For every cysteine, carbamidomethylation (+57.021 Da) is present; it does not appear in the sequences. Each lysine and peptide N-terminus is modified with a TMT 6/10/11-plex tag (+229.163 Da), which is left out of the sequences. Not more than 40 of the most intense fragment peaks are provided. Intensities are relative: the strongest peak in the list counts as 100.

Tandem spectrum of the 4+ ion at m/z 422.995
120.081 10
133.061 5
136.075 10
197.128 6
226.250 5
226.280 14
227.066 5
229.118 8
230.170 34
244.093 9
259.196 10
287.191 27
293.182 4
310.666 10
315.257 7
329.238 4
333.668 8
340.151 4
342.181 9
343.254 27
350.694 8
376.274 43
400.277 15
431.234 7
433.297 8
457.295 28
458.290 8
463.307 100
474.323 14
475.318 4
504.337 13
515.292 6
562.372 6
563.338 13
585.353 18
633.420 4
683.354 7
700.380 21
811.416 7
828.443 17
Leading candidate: LNQDQLDAVSK 99%
Modified residues: only the fixed ones; Molecular formula: C67[13C]8H127N17[15N]2O24; Monoisotopic mass: 1687.9510 Da; Cleavages seen: 8 of 10; Taxon: Homo sapiens; Residues the ladder does not order: L6-A8
Annotation: 376.274 y(1); 463.307 y(2); 562.372 y(3); 343.254 b(1); 457.295 b(2); 585.353 b(3); 700.380 b(4); 828.443 b(5); 683.354 b(4)-NH3; 811.416 b(5)-NH3; 315.257 a(1); 229.118 int(LD); 244.093 int(QD); 230.170 intact tag

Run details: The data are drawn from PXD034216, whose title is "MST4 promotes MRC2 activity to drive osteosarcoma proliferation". Sample organism: Homo sapiens. Digestion enzyme: trypsin. Fragment spectra were generated by HCD and measured on Orbitrap Fusion.